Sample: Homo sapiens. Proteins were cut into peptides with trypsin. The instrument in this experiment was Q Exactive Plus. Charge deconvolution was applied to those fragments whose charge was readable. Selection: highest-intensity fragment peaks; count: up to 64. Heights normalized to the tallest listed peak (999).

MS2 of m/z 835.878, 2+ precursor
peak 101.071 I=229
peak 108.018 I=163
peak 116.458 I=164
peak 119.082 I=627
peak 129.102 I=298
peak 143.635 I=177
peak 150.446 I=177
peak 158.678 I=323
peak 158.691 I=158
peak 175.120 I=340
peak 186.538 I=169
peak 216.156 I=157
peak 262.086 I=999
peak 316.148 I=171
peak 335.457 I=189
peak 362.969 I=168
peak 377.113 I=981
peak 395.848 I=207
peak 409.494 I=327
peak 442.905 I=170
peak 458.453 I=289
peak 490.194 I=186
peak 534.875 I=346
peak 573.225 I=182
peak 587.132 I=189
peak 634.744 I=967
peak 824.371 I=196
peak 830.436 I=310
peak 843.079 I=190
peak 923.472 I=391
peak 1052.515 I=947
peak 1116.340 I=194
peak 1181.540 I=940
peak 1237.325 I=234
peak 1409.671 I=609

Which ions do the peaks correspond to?
175.12 is y1, 923.47 is y7, 1052.52 is y8, 1181.54 is y9, 1409.67 is y11, 262.09 is b2, 377.11 is b3, 490.19 is b4, 101.07 is imm. Q

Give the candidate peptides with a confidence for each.
1. TC[Carbamidomethyl]DLEEFQTC[Carbamidomethyl]LVR	99%

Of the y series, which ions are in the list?
y1, y7, y8, y9 and y11.